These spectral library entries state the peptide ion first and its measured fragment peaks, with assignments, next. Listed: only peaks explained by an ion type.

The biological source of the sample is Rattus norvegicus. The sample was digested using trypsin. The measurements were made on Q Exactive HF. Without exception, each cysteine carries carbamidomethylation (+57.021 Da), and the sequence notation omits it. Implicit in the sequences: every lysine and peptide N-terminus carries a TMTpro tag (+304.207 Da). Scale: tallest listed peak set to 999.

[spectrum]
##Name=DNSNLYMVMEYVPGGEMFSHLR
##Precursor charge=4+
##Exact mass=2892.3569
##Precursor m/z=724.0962
120.081  18 <imm. F>
136.076  291 <imm. Y>
155.082  13 <int PG>
175.119  21 <y1+>
203.121  50 <int MV-CO>
231.116  41 <int MV>
233.096  21 <int ME-CO>
235.144  26 <int YV-CO>
261.090  113 <int ME>
263.139  10 <int YV>
265.119  31 <int EY-CO>
267.116  21 <int YM-CO>
288.203  10 <y2+>
293.113  33 <int EY>
295.111  21 <int YM>
341.146  22 <int PGGE>
360.159  33 <int VME>
392.182  11 <int EYV>
394.180  13 <int YMV>
420.242  27 <b1+>
424.154  92 <int MEY>
425.262  11 <y3+>
491.200  14 <int MVME>
512.294  28 <y4+>
523.222  32 <int VMEY>
534.285  38 <b2+>
593.322  15 <a3+>
603.307  42 <b3-H2O+>
659.363  41 <y5+>
707.365  22 <a4+>
717.349  11 <b4-H2O+>
735.360  361 <b4+>
790.403  59 <y6+>
820.449  47 <a5+>
848.444  361 <b5+>
919.445  13 <y7+>
976.467  45 <y8+>
983.512  18 <a6+>
994.481  23 <b6-NH3+>
1011.508  155 <b6+>
1033.489  132 <y9+>
1112.531  23 <y10-H2O+>
1113.518  44 <y10-NH3+>
1125.521  16 <b7-NH3+>
1130.542  999 <y10+>
1142.548  62 <b7+>
1229.611  76 <y11+>
1241.616  12 <b8+>
1392.675  38 <y12+>
1521.716  18 <y13+>
1652.756  11 <y14+>
Certainty: 99%

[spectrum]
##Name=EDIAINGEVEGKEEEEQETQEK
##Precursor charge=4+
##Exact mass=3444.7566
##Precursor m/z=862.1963
172.072  61 <int NG>
187.071  25 <int GE>
228.134  35 <int IN>
230.113  44 <int TQ>
240.098  37 <int EQ-H2O>
241.082  59 <int EE-H2O>
258.108  59 <int EQ>
259.092  27 <int EE>
301.114  86 <int NGE>
305.214  66 <intact tag>
434.257  35 <b1+>
451.320  387 <y1+>
490.331  29 <int GK>
549.284  194 <b2+>
562.352  70 <y2-H2O+>
580.363  411 <y2+>
619.374  52 <int EGK>
662.368  309 <b3+>
690.410  60 <y3-H2O+>
691.395  108 <y3-NH3+>
705.411  34 <a4+>
708.422  215 <y3+>
733.405  999 <b4+>
748.417  168 <int EGKE>
809.469  293 <y4+>
818.495  32 <a5+>
846.489  554 <b5+>
920.498  41 <y5-H2O+>
938.511  107 <y5+>
960.533  155 <b6+>
1017.553  257 <b7+>
1049.545  26 <y6-NH3+>
1066.571  44 <y6+>
1128.579  42 <b8-H2O+>
1129.571  62 <b8-NH3+>
1146.596  217 <b8+>
1195.613  28 <y7+>
1234.612  51 <y16-H2O++>
1324.654  25 <y8+>
1836.036  31 <a12+>
1846.005  46 <b12-H2O+>
1864.031  170 <b12+>
1993.074  121 <b13+>
2015.038  29 <y11+>
2054.046  61 <y12-H2O+>
2072.064  161 <y12+>
2094.126  27 <a14+>
2105.097  25 <b14-NH3+>
2122.117  118 <b14+>
2183.089  92 <y13-H2O+>
2201.108  154 <y13+>
2223.166  28 <a15+>
2234.138  28 <b15-NH3+>
2251.159  124 <b15+>
2282.155  37 <y14-H2O+>
2300.174  90 <y14+>
2352.204  32 <a16+>
2362.181  44 <b16-H2O+>
2380.202  151 <b16+>
2486.239  41 <y16+>
2508.260  67 <b17+>
2582.260  35 <y17-H2O+>
2600.278  36 <y17+>
2637.301  82 <b18+>
Certainty: 99%